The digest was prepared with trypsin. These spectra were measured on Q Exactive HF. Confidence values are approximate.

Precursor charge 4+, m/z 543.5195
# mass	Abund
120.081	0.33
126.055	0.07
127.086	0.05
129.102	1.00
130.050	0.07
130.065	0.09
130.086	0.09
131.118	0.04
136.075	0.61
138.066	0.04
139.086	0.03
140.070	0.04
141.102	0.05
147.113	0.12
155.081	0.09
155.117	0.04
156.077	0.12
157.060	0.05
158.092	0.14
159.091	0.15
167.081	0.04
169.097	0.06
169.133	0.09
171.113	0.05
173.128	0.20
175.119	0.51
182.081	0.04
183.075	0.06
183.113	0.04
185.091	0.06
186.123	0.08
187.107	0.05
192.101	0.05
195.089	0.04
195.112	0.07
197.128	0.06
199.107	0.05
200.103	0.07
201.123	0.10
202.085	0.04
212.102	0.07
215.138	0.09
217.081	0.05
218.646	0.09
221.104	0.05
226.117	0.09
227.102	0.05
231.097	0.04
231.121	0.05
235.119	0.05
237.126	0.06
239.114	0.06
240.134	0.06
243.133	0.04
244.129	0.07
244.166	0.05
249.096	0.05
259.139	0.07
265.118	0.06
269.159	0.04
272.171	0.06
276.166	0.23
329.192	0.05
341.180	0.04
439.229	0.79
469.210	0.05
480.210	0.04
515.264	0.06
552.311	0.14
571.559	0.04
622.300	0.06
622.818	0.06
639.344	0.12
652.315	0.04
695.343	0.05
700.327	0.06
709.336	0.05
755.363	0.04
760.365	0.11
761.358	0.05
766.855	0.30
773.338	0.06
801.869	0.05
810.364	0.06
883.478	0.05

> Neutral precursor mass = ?
2170.049 Da; that is (m/z − 1.00728) times 4.

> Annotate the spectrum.
175.119 (y1 +R), 276.166 (y2 +T), 439.229 (y3 +Y), 552.311 (y4 +L), 639.344 (y5 +S), 200.103 (b2 +AQ), 760.365 (b6), 622.300 (b10++), 709.336 (b12++ +SS), 766.855 (b13++ +D), 810.364 (b14++ +S), 158.092 (y1-NH3), 259.139 (y2-NH3), 183.075 (b2-NH3), 700.327 (b12-H2O++), 801.869 (b14-NH3++), 173.128 (SL-CO internal), 183.113 (SL-H2O internal), 201.123 (SL internal), 217.081 (ES internal), 231.097 (TE internal), 265.118 (YT internal), 120.081 (imm. F), 136.075 (imm. Y)

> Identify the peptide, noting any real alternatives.
AQQREFPRTESSDSLYTR - very strong

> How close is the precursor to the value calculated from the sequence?
Calculated m/z 543.5174 implies an error of +3.9 ppm.

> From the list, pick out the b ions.
b2, b6, b10, b12, b13 and b14.